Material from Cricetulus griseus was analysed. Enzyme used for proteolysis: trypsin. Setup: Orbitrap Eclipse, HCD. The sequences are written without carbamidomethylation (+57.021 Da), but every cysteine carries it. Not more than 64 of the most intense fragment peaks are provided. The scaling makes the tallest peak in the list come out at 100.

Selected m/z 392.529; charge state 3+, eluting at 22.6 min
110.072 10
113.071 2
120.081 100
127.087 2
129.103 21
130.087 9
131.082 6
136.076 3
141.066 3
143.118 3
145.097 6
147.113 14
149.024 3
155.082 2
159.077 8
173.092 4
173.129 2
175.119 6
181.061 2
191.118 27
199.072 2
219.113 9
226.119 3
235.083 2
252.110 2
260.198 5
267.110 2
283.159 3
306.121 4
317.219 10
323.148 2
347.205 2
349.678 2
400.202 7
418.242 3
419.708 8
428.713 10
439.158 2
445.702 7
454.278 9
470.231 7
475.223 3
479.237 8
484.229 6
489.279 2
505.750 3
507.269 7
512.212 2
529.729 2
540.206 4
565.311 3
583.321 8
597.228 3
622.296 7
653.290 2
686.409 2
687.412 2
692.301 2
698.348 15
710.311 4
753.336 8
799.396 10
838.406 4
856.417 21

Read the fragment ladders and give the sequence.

For the precursor at m/z 392.529 in charge state 3+, the neutral mass is 1174.565 Da.

y-ion series, C-terminus onward, starting at 19.018 (water plus a proton):
y1 147.113: +128.095 = K
y2 260.198: +113.085 = L/I
y3 317.219: +57.021 = G
y4 454.278: +137.059 = H
y5 583.321: +129.043 = E
y6 698.348: +115.027 = D
y7 799.396: +101.048 = T
y8 856.417: +57.021 = G
Subtracting the last y ion from MH+: 319.16 = a gap (could be R + Y, in either order)

Sequence with mass gaps: <gap 319.16>GTDEHGLK. Leu and Ile weigh the same, so both are written L.

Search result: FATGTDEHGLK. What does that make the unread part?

FAT weighs 319.153, for the gap of 319.16.
Calculated mass 1174.562 Da; observed 1174.565 Da.

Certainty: 99%
Identified fragments:
immonium F 120.081
a2 191.118
y1-H2O 129.103
y8 856.417
y6 698.348
y1 147.113
y7 799.396
y3 317.219
immonium H 110.072
y8++ 428.713
y1-NH3 130.087
b2 219.113
y4 454.278
int TG 159.077
y9++ 479.237
y8-H2O++ 419.708
y5 583.321
y9-H2O++ 470.231
y7++ 400.202
int TG-CO 131.082
int AT-CO 145.097
y2 260.198
int AT 173.092
y8-H2O 838.406
y5-H2O++ 283.159
y5-H2O 565.311
int TG-H2O 141.066
y10-H2O++ 505.750
int AT-H2O 155.082
y6++ 349.678
int EH 267.110
int DEHG 439.158